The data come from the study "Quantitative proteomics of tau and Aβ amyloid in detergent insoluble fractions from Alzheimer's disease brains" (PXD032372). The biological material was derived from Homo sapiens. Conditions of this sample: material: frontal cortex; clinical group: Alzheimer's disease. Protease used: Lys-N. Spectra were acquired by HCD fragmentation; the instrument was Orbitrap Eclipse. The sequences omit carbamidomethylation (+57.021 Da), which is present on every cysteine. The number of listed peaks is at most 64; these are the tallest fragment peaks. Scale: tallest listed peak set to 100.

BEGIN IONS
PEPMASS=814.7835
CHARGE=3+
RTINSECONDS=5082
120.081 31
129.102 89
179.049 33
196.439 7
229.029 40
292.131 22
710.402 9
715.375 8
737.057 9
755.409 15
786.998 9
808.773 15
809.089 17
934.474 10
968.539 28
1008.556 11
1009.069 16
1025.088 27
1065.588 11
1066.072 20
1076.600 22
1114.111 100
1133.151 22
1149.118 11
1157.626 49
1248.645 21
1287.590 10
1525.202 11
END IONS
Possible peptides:
- KSPNGTIRNILGGTVFREPIIC (90%)
Calculated mass: 2441.3213 Da | Bond coverage: 9 of 21 | From protein: Isocitrate dehydrogenase [NADP], mitochondrial (IDH2, P48735) | Species: Homo sapiens | Order not shown by the fragments: G5-N9, G12-V15, F16-I20
Fragment matches: y1 at 179.049, y2 at 292.131, y7 at 934.474, y11 at 1248.645, y18^2 at 1008.556, y19^2 at 1065.588, y20^2 at 1114.111, y21^2 at 1157.626, b9 at 968.539, y21-NH3^2 at 1149.118, prec-H2O^3 at 808.773, prec-NH3^3 at 809.089, imm. F at 120.081